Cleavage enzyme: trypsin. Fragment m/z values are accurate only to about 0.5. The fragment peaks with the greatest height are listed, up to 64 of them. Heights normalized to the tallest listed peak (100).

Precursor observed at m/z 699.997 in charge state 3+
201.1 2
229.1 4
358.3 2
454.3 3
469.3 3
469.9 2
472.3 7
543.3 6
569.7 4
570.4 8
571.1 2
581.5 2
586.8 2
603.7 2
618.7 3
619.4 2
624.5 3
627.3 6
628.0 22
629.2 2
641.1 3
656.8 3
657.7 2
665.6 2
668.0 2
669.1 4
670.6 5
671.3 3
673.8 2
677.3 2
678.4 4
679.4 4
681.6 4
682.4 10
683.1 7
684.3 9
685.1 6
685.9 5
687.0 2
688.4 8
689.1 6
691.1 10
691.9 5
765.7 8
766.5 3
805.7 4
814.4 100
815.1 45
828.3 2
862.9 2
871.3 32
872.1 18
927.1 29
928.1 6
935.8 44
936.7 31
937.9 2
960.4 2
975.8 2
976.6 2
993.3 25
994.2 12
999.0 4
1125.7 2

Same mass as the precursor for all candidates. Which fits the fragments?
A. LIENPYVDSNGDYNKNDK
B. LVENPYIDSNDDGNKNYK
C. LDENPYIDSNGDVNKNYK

C; LDENPYIDSNGDVNKNYK.

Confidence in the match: 0.99
Fragment assignments: 469.3 (y8++) | 627.3 (y11++) | 684.3 (y12++) | 814.4 (y14++) | 871.3 (y15++) | 935.8 (y16++) | 993.3 (y17++) | 229.1 (b2) | 358.3 (b3) | 472.3 (b4)